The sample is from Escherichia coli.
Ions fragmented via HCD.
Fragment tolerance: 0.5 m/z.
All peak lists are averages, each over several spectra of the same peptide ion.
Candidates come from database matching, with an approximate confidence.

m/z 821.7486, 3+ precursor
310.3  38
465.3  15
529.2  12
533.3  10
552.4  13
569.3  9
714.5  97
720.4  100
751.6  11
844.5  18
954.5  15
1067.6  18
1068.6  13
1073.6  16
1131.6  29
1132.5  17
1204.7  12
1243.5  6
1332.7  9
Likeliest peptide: DKPVIVVDGSGMQC[Carbamidomethyl]QEPANAL[Label:13C(6)]TK
Posterior probability: 60%
Ions assigned: 552.4 (y5); 569.3 (y10(2+)); 720.4 (y7); 751.6 (b7); 1067.6 (b11); 1068.6 (b11 13C)